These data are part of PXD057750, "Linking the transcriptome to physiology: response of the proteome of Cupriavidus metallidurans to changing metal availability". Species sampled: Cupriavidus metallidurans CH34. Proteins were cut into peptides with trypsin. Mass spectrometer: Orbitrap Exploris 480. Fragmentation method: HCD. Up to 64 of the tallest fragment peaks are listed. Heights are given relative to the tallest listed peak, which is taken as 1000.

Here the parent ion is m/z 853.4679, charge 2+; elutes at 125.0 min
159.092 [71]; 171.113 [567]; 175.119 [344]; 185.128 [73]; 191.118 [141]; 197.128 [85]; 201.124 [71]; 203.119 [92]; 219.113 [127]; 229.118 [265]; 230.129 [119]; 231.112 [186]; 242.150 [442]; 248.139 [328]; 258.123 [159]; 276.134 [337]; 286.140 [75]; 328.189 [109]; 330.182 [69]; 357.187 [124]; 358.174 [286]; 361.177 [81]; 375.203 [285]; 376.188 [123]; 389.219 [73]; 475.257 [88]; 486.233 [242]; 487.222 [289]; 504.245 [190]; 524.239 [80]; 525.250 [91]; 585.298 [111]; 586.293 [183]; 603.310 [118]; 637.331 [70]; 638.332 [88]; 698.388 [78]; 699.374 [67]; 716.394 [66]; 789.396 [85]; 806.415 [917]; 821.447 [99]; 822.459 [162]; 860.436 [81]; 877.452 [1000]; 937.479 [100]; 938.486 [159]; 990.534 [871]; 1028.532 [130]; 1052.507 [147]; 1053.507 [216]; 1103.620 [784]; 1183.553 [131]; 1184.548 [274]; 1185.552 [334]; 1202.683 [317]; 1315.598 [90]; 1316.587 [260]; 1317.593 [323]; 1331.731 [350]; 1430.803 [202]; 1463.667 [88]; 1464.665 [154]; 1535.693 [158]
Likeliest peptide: QFVEVLIAPSFSAAAR (confident, 99%)
Modifications: none | Theoretical neutral mass: 1704.9199 Da | Error: +0.8 ppm | Intensity explained: 59% | Backbone bonds with an ion: 9 of 15 | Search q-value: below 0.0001 | Organism: Cupriavidus metallidurans | Residues the ladder does not order: Q1-F2, P9-F11, S12-A15
Fragment annotation: 175.119 [y(1)] | 185.128 [internal IA] | 201.124 [internal VE-CO] | 229.118 [internal VE] | 248.139 [a(2)] | 258.123 [b(2)-H2O] | 276.134 [b(2)] | 328.189 [internal VEV] | 358.174 [b(3)-NH3] | 375.203 [b(3)] | 376.188 [internal FVE] | 475.257 [y(5)] | 486.233 [b(4)-H2O] | 487.222 [b(4)-NH3] | 504.245 [b(4)] | 585.298 [b(5)-H2O] | 603.310 [b(5)] | 698.388 [b(6)-H2O] | 699.374 [b(6)-NH3] | 716.394 [b(6)] | 789.396 [y(8)-NH3] | 806.415 [y(8)] | 877.452 [y(9)] | 990.534 [y(10)] | 1103.620 [y(11)] | 1202.683 [y(12)] | 1331.731 [y(13)] | 1430.803 [y(14)]